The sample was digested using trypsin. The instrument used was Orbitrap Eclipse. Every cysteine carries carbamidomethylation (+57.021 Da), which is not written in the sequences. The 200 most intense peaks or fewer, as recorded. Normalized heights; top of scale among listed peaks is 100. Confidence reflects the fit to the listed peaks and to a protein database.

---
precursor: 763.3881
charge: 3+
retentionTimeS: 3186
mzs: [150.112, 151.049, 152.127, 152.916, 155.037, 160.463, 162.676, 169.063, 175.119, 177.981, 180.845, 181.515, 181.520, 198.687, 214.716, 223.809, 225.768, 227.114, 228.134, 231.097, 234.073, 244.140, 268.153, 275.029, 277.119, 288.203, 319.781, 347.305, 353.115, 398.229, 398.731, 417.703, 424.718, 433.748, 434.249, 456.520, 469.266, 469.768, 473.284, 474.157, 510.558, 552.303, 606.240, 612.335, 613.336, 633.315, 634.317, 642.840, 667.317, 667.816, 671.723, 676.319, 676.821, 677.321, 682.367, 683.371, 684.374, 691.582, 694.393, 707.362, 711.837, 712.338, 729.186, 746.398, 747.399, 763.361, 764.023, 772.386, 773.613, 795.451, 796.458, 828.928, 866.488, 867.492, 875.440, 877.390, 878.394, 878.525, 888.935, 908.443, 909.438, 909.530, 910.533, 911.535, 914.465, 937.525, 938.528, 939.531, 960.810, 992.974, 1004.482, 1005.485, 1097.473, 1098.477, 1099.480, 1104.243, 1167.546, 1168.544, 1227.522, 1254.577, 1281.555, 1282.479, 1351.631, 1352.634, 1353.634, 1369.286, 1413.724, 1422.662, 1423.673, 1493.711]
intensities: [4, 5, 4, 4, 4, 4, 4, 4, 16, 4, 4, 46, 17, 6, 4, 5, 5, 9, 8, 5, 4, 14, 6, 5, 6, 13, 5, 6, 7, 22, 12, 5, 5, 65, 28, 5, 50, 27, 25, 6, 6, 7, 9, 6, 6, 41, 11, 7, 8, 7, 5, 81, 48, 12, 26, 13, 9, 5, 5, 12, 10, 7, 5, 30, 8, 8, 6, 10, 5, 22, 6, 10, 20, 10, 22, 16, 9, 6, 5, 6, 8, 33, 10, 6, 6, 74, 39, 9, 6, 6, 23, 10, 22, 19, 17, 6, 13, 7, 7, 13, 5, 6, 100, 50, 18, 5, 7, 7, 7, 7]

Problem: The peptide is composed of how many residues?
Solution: Residues: 20.

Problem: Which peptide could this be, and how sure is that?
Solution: SRPPPFIAAPSYEELCGQIR, almost certain

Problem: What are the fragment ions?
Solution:
175.119  y(1)
227.114  b(2)-NH3
244.140  b(2)
268.153  b(5)²⁺
288.203  y(2)
398.229  b(7)²⁺
398.731  b(7)²⁺ M+1
433.748  b(8)²⁺
434.249  b(8)²⁺ M+1
469.266  b(9)²⁺
469.768  b(9)²⁺ M+1
473.284  y(4)
552.303  b(11)-H2O²⁺
606.240  int PSYEE
633.315  y(5)
634.317  y(5) M+1
642.840  b(12)²⁺
667.317  y(11)-H2O²⁺
667.816  y(11)-H2O²⁺ M+1
676.319  y(11)²⁺
676.821  y(11)²⁺ M+1
677.321  y(11)²⁺ M+2
682.367  b(6)
707.362  b(13)²⁺
711.837  y(12)²⁺
712.338  y(12)²⁺ M+1
746.398  y(6)
747.399  y(6) M+1
795.451  b(7)
796.458  b(7) M+1
866.488  b(8)
867.492  b(8) M+1
875.440  y(7)
908.443  b(16)²⁺
909.530  a(9)
910.533  a(9) M+1
911.535  a(9) M+2
937.525  b(9)
938.528  b(9) M+1
939.531  b(9) M+2
1004.482  y(8)
1005.485  y(8) M+1
1167.546  y(9)
1168.544  y(9) M+1
1254.577  y(10)
1351.631  y(11)
1352.634  y(11) M+1
1353.634  y(11) M+2
1413.724  b(13)
1422.662  y(12)
1423.673  y(12) M+1
1493.711  y(13)
Probably mixed in: VQAELAATEFEGYDEEETVR, 3+, precursor 762.69. Ions: b(2) 228.134, b(6) 612.335, b(7) 683.371, y(7) 877.390, y(9) 1097.473